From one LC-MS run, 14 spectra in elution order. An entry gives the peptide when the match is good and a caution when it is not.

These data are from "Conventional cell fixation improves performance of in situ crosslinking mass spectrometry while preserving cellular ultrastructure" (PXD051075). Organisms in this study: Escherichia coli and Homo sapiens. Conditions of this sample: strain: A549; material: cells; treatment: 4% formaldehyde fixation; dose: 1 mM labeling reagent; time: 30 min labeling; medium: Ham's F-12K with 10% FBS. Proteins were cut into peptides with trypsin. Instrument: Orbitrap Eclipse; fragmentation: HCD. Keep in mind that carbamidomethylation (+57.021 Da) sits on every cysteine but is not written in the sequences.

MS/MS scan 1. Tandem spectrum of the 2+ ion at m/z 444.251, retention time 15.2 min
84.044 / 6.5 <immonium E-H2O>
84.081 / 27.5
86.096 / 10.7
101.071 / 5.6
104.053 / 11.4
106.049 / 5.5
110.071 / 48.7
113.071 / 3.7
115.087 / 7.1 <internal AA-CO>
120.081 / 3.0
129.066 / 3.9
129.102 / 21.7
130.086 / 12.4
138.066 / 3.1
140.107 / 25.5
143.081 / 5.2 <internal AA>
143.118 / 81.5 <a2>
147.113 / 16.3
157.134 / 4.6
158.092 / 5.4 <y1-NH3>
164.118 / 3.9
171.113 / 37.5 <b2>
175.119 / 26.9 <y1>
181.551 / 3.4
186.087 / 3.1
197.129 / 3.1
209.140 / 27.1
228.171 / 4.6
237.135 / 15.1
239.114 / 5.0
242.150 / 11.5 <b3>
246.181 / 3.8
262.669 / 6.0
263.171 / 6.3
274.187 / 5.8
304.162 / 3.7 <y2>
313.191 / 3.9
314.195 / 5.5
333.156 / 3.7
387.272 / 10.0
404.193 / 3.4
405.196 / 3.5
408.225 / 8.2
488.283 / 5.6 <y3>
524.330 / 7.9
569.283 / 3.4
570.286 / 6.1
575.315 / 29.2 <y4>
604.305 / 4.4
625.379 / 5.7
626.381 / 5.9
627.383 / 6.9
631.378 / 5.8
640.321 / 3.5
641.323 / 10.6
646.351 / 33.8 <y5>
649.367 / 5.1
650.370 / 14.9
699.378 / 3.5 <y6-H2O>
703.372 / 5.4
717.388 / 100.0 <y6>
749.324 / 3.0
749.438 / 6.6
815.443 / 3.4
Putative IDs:
#1 AVAASK(prop)ER: 90%
Calculated mass: 886.4872 Da
Cleavages seen: 6 of 7
Order taken from the database: A1-V2

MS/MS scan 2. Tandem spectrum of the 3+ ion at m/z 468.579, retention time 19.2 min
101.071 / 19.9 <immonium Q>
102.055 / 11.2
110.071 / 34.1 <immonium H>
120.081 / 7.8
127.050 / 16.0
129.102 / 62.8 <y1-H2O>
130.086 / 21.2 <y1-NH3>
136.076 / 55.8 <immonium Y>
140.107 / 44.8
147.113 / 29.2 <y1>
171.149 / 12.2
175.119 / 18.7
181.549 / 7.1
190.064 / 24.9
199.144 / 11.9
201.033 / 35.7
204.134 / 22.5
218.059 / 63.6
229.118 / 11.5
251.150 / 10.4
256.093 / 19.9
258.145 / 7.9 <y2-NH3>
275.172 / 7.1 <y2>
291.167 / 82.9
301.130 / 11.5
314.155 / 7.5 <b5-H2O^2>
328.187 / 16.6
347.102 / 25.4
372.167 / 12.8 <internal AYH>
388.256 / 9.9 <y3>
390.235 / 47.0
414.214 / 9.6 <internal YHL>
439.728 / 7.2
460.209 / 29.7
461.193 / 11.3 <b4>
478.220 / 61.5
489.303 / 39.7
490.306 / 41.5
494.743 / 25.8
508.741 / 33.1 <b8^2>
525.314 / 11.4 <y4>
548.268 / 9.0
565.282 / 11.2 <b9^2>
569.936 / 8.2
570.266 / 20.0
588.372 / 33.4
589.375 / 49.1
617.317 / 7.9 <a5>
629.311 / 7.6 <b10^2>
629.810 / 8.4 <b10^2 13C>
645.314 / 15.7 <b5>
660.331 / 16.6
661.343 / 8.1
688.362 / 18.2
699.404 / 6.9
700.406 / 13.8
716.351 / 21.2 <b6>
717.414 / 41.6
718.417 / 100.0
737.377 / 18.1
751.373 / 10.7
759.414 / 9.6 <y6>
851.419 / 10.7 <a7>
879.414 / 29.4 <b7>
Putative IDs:
#1 RCGSK(prop)AYHLQK: 90%
Calculated mass: 1402.7140 Da
Cleavages seen: 7 of 10
Organism: Homo sapiens
Order taken from the database: R1-S4

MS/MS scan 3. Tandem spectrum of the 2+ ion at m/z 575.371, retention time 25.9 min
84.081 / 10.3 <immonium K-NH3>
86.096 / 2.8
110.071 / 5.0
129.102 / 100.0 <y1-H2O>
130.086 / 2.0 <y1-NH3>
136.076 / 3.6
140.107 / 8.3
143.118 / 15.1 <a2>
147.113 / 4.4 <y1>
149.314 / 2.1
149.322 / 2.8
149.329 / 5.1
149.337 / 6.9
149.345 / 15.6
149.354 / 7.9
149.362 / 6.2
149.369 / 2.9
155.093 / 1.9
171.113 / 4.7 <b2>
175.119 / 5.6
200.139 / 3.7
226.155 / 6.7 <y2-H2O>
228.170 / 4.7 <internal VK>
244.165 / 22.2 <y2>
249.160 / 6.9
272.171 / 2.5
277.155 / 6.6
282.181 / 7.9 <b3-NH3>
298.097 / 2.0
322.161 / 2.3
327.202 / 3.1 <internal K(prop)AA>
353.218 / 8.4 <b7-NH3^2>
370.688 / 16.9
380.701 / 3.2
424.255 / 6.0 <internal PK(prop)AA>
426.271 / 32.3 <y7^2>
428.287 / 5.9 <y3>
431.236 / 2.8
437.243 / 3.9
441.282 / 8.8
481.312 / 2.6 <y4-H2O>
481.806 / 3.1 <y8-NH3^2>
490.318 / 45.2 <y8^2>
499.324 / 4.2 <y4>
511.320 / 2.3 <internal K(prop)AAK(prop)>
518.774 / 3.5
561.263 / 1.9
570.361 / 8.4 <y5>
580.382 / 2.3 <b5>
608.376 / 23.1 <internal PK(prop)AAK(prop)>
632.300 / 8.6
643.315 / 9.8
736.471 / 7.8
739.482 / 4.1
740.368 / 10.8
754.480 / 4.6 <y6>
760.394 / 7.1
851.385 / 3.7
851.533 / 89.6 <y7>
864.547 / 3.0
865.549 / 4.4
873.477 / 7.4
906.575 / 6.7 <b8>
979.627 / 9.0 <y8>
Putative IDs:
#1 AVKPK(prop)AAK(prop)PK: 90%
Calculated mass: 1148.7281 Da
Cleavages seen: 8 of 9
Order taken from the database: A1-V2

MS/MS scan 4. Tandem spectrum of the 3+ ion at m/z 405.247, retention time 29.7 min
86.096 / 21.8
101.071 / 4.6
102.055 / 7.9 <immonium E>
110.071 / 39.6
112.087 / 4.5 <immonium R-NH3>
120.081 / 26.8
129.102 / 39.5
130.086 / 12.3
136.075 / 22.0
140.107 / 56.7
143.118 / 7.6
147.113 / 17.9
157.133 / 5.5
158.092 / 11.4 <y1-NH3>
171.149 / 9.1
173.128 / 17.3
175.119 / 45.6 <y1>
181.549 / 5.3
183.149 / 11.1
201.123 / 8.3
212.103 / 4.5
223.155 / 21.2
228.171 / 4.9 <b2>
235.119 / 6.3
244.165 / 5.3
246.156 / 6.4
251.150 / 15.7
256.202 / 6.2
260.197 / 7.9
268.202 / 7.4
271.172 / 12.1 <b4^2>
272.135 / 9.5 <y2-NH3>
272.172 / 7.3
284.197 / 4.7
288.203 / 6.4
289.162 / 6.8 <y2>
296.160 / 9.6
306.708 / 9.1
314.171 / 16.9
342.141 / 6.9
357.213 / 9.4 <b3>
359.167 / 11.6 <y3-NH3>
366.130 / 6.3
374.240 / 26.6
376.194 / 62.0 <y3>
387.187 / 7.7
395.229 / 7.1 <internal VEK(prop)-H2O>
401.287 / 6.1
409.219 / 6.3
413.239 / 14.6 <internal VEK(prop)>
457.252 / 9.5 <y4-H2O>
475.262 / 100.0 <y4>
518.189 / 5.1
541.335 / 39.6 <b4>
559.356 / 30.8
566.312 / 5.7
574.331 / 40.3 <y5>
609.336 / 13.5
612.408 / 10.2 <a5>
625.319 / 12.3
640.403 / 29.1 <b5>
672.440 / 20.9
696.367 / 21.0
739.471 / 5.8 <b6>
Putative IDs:
#1 KVEK(prop)VVVSNR: 85%
#2 other: 15%
Calculated mass: 1212.7190 Da
Cleavages seen: 8 of 9
Organism: Homo sapiens
Order taken from the database: K1-V2

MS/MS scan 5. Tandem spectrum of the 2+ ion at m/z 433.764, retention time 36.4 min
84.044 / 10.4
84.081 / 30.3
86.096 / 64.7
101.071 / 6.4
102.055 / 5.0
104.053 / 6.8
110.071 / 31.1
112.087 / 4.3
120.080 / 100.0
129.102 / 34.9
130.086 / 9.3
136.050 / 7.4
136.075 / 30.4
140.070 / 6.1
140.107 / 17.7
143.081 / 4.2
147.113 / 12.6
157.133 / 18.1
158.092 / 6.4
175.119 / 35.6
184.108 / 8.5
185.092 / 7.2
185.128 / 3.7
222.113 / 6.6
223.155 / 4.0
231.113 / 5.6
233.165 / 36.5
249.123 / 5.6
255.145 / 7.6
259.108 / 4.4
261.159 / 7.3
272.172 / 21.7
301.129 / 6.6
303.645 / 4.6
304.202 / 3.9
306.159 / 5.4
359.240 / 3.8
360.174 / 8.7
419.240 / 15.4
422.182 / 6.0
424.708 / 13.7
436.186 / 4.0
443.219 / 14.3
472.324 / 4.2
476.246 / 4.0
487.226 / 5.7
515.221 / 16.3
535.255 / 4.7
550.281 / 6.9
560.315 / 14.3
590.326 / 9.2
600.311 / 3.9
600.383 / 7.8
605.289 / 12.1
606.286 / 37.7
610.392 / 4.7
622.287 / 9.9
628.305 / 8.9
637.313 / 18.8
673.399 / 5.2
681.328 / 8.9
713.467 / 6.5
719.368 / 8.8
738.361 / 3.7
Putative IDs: no peptide assigned

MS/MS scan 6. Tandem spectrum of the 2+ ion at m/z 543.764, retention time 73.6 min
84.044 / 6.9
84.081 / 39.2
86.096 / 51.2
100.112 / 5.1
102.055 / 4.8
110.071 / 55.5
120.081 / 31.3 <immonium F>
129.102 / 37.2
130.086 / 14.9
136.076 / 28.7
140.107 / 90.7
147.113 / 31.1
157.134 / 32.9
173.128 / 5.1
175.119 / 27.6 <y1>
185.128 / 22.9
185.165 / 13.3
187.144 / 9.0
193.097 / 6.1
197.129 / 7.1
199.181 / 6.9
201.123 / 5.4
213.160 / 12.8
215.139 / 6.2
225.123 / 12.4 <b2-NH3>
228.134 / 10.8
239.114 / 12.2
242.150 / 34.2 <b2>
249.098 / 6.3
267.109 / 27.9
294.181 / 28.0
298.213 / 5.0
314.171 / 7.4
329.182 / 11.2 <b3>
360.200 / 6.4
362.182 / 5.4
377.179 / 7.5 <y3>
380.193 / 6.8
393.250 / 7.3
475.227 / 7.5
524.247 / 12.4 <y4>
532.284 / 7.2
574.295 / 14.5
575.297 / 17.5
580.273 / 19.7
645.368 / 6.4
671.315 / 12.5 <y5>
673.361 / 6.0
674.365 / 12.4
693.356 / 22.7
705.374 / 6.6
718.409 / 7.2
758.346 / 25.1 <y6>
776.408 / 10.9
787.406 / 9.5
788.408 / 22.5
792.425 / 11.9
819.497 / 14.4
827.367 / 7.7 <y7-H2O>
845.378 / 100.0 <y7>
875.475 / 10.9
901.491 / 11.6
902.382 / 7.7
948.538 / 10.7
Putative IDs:
#1 GK(prop)SSFFSDR: 90%
Calculated mass: 1085.5142 Da
Cleavages seen: 6 of 8
Organism: Homo sapiens
Order taken from the database: G1-K2, S7-D8

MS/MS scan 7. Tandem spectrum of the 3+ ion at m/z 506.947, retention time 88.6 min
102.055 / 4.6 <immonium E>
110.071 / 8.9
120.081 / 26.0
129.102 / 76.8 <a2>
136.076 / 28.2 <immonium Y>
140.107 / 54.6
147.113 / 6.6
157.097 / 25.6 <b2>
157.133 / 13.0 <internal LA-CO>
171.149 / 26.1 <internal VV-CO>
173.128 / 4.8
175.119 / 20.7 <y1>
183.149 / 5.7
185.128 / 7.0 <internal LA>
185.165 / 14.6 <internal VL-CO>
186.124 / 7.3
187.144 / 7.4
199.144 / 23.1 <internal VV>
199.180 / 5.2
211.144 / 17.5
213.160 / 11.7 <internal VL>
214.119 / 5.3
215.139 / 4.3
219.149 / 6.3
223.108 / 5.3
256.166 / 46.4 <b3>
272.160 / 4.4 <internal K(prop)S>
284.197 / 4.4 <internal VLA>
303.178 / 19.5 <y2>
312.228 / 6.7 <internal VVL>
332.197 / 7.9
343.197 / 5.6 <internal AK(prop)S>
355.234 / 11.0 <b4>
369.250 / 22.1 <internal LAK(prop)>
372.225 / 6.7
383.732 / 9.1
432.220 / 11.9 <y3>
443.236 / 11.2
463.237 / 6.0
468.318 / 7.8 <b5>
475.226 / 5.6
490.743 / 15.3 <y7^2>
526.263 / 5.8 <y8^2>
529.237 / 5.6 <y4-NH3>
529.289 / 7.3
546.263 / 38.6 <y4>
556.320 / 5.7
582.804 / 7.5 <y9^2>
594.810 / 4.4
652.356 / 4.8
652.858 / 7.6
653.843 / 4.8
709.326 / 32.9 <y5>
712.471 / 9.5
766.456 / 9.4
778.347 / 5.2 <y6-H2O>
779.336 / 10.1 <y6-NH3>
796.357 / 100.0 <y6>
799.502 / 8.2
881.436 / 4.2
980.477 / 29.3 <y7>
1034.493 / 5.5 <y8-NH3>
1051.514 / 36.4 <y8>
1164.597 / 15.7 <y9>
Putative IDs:
#1 GVVVLAK(prop)SYNEQR: 90%
Calculated mass: 1517.8202 Da
Cleavages seen: 11 of 12
Order taken from the database: G1-V2

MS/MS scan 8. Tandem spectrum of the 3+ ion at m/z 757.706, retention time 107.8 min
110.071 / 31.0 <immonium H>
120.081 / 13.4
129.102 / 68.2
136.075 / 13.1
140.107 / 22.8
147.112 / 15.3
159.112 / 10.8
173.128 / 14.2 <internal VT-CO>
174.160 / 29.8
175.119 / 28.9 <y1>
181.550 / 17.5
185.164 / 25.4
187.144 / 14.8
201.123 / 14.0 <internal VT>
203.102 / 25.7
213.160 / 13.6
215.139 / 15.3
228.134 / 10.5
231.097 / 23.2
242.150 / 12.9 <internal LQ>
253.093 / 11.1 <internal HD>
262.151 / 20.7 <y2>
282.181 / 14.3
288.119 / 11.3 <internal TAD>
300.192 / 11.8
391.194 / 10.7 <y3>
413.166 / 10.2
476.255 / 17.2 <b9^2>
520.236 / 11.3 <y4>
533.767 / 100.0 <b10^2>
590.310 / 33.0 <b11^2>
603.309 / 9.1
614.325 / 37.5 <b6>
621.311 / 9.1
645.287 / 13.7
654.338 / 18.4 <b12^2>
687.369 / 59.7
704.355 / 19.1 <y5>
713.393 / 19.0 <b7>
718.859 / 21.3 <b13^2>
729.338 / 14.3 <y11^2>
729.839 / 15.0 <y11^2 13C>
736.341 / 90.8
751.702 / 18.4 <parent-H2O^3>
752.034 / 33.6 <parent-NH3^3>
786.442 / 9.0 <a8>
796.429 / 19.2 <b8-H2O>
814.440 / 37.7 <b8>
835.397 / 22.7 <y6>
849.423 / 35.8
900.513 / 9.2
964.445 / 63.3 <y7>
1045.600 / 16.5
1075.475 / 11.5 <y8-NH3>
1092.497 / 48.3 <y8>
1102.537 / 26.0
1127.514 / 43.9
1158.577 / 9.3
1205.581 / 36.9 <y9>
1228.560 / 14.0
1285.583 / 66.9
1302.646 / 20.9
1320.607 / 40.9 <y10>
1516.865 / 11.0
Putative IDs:
#1 LRGTADVTHDLQEMK(prop)EESR: 90%
Calculated mass: 2270.0961 Da
Cleavages seen: 13 of 18
Organism: Homo sapiens
Order taken from the database: L1-D6

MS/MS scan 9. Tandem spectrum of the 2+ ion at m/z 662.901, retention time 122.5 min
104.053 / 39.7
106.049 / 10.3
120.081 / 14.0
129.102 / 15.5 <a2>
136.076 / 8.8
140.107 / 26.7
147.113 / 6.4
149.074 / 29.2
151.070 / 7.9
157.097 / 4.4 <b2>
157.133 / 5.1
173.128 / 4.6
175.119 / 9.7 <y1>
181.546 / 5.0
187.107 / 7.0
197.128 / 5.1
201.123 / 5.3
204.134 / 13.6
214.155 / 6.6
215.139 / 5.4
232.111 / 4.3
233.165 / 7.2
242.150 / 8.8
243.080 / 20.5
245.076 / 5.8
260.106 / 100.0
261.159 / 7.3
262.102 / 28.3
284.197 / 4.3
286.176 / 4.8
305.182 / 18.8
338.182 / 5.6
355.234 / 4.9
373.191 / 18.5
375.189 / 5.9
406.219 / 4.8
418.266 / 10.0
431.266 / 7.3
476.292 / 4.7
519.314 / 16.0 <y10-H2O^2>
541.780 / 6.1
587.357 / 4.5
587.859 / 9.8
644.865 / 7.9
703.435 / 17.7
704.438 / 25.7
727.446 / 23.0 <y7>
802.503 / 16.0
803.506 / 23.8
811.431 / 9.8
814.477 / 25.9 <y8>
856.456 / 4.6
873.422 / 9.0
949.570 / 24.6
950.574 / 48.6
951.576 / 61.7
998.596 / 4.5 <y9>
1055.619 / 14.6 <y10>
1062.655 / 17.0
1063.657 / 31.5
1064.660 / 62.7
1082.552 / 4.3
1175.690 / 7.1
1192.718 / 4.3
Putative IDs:
#1 GVLGK(prop)SPLSALAR: 40%
#2 other: 60%

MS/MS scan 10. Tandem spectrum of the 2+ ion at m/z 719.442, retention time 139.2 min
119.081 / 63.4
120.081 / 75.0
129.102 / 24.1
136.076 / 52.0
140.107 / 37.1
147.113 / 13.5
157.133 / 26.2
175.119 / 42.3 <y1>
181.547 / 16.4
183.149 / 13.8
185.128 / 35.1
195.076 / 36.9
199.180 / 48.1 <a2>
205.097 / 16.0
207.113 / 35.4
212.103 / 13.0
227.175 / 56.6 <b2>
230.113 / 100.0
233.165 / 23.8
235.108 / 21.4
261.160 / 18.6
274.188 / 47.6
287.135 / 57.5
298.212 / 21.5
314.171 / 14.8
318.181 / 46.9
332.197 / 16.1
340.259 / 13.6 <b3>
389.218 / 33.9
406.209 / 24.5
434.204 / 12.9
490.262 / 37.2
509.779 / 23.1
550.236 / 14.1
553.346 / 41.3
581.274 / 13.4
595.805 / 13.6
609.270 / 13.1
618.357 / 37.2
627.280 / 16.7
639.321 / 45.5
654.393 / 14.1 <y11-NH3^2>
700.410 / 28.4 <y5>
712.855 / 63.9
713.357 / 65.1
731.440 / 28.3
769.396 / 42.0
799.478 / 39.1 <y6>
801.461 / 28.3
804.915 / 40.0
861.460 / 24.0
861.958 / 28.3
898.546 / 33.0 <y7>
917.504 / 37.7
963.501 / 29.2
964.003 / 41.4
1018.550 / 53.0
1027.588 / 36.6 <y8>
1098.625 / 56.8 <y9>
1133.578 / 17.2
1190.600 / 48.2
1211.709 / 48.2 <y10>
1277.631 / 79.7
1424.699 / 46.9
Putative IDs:
#1 IIIAEVVNK(prop)INR: 90%
Calculated mass: 1436.8715 Da
Cleavages seen: 7 of 11
Organism: Homo sapiens
Order taken from the database: N8-N11

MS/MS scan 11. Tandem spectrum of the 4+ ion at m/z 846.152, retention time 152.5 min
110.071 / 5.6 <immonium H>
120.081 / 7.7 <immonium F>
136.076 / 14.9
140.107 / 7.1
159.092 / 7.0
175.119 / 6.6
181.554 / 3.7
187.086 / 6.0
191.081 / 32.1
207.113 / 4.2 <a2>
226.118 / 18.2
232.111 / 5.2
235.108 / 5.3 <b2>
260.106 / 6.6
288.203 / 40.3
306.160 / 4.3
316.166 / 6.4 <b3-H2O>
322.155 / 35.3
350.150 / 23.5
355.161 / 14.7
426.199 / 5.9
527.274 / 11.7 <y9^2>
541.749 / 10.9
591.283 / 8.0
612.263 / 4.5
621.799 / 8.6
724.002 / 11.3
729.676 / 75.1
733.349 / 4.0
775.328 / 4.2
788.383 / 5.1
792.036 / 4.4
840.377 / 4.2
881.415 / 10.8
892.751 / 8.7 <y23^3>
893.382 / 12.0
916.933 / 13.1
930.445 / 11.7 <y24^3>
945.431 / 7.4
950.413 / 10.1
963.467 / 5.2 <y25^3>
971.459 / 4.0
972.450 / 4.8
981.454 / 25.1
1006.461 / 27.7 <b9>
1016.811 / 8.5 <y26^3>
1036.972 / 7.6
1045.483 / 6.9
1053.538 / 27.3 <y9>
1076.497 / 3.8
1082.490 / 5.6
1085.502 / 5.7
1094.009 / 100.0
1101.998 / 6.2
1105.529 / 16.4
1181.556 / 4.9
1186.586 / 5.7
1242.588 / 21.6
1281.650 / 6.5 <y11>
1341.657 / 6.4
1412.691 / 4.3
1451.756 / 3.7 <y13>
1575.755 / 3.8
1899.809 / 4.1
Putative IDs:
#1 FSVCVLGDQQHCDEAK(prop)AVDIPHMDIEALK: 35%
#2 other: 65%

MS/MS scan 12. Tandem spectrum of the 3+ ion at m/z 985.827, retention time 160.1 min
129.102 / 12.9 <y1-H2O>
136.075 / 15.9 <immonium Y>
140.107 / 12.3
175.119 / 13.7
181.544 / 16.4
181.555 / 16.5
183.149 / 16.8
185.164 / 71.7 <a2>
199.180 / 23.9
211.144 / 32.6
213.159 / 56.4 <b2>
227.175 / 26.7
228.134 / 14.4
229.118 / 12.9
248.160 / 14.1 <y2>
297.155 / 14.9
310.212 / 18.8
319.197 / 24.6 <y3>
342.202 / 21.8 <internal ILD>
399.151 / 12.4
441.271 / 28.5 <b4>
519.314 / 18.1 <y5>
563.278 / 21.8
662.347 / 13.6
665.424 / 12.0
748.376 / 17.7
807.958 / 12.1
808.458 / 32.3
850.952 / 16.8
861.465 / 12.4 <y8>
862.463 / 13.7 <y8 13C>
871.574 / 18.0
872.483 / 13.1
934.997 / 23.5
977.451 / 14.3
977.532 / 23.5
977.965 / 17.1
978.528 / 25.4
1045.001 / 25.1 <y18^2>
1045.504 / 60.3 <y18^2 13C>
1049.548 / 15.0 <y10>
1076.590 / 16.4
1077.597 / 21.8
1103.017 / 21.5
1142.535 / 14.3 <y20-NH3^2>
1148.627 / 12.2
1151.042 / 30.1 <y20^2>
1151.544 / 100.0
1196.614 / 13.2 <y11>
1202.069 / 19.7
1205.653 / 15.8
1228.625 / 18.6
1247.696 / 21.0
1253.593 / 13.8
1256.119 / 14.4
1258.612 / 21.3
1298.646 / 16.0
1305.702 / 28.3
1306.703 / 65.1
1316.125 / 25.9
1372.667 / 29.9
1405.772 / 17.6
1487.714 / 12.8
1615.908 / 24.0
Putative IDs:
#1 VILDLTPN(deam)YRGENSWFSTQVDTVATK: 30%
#2 VILDLTPNYRGEN(deam)SWFSTQVDTVATK: 5%
#3 other: 65%
The doubt is over which residue is modified.

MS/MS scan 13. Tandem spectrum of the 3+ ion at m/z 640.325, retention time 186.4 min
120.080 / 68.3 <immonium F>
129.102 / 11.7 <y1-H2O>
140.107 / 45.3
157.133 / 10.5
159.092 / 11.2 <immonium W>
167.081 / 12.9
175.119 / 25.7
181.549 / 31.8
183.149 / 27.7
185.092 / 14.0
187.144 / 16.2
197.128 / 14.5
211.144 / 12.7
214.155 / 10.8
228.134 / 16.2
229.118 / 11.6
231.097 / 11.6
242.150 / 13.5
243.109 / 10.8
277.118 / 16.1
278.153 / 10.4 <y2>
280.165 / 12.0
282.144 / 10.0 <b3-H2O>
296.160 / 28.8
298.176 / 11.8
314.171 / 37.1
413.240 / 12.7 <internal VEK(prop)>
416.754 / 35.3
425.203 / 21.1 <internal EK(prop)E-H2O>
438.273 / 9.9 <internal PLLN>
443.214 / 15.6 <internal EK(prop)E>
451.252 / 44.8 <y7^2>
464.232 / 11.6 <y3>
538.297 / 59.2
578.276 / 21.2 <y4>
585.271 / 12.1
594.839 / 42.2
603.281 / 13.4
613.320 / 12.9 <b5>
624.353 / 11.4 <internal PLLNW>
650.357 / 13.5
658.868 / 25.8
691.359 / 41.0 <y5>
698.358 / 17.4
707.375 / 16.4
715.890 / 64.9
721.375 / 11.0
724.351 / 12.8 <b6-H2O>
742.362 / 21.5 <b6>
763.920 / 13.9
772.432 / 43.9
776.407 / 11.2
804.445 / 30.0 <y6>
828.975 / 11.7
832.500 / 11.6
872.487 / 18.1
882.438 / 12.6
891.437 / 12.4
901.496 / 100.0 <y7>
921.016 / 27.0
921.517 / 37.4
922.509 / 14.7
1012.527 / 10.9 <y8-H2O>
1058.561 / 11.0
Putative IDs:
#1 EAVEK(prop)EFEPLLNWMK: 90%
Calculated mass: 1917.9546 Da
Cleavages seen: 8 of 14
Organism: Homo sapiens
Order taken from the database: E1-K5, F7-E8, M14-K15

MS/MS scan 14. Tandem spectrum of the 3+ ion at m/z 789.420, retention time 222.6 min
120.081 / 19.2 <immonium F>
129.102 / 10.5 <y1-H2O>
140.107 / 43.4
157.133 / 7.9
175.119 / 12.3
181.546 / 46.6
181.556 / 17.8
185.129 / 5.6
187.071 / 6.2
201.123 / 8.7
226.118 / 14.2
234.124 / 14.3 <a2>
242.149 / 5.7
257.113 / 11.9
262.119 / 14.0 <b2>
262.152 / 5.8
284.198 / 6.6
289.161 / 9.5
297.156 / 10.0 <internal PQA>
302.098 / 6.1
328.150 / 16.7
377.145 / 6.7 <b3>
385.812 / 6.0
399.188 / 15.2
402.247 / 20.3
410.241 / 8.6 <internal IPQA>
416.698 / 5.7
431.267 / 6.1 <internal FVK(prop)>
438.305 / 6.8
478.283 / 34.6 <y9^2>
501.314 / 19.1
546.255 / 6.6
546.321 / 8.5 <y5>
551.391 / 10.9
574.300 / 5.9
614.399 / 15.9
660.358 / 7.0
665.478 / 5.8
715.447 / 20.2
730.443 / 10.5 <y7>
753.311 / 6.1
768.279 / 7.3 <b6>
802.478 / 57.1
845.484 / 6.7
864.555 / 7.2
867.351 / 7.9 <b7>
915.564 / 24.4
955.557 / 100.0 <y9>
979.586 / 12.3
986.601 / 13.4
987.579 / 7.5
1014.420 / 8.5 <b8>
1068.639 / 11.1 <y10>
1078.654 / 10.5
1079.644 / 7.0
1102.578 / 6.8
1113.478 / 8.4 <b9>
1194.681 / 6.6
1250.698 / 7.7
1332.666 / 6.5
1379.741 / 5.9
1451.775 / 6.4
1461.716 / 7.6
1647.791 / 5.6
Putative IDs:
#1 NFDFEDVFVK(prop)IPQAIAQLSK isolated at M+1: 90%
Calculated mass: 2364.2365 Da
Cleavages seen: 10 of 19
Organism: Homo sapiens
Order taken from the database: N1-F2, F4-D6, P12-Q13, A14-I15, A16-K20